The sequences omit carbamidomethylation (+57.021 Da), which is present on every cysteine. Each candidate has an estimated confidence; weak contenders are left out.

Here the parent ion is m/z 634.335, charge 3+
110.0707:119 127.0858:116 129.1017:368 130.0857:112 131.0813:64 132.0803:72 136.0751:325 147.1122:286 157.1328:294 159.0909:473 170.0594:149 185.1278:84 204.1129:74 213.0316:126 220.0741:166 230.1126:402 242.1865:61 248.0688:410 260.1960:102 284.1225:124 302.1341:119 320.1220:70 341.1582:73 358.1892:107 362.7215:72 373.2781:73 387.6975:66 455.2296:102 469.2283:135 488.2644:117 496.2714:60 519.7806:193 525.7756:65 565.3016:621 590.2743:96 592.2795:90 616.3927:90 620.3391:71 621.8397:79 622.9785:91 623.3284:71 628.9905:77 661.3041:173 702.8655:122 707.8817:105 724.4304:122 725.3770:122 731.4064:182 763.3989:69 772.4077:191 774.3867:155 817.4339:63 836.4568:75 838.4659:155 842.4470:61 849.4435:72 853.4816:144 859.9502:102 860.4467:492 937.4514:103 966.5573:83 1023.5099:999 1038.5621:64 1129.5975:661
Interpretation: WK[Carbamyl]EATIPGHLNSYTIK
Confidence in the match: 0.80
Next best: [Carbamyl]-WKEATIPGHLNSYTIK (0.10)
Protein: Fibronectin (FN1, P02751)
Protein positions: 654-669
Protein's organism: Homo sapiens
Measured neutral mass: 1899.983 Da
Interpreted peaks (top candidate): 147.11 is y1, 260.20 is y2, 725.38 is y6, 838.47 is y7, 488.26 is y8++, 1129.60 is y10, 565.30 is y10++, 621.84 is y11++, 707.88 is y13++, 358.19 is b2, 772.41 is b6, 129.10 is y1-H2O, 130.09 is y1-NH3, 242.19 is y2-H2O, 763.40 is y14-H2O++, 849.44 is y15-NH3++, 341.16 is b2-NH3, 455.23 is b8-NH3++, 284.12 is EAT-H2O internal, 302.13 is EAT internal, 110.07 is immonium H, 136.08 is immonium Y, 159.09 is immonium W

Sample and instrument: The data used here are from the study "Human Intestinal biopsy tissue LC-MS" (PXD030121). The specimen is from Homo sapiens. Recorded for this sample: material: colon biopsy tissue; clinical group: severe ulcerative colitis; treatment: none (no infliximab history). The proteins had been digested by trypsin. The fragmentation method was HCD, and the measurements were made on Orbitrap Exploris 480.